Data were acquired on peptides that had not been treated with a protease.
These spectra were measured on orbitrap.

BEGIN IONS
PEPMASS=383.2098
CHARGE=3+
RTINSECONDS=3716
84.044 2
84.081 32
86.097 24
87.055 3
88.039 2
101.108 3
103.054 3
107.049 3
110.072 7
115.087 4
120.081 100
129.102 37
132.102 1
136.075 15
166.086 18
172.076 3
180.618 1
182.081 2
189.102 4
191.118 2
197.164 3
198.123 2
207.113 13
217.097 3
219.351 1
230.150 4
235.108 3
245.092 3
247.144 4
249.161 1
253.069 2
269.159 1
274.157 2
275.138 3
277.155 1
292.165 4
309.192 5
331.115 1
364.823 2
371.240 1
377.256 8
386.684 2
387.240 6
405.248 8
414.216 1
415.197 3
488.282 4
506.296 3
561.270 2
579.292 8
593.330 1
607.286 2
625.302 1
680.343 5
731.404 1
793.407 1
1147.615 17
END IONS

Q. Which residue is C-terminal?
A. It is phenylalanine (F).

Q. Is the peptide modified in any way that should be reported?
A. Negative.

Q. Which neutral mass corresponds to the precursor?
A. 1146.608 Da, obtained as 3 × (m/z − 1.00728).

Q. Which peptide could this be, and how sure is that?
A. KYITKSFNF (confident)

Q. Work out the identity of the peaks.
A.
84.081,immonium K-NH3
86.097,immonium L/I
87.055,immonium N
101.108,a1+
120.081,immonium F
136.075,immonium Y
166.086,y1+
207.113,int(SF-CO)
217.097,int(SF-H2O)
230.150,int(TK)
235.108,int(SF)
249.161,int(YI-CO)
274.157,b2-H2O+
275.138,b2-NH3+
277.155,int(YI)
292.165,b2+
309.192,b5-NH3++
377.256,a3+
387.240,b3-H2O+
405.248,b3+
488.282,b4-H2O+
506.296,b4+
625.302,y5-NH3+
1147.615,precursor+

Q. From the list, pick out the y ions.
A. y1.

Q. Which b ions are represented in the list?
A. b2, b3 and b4.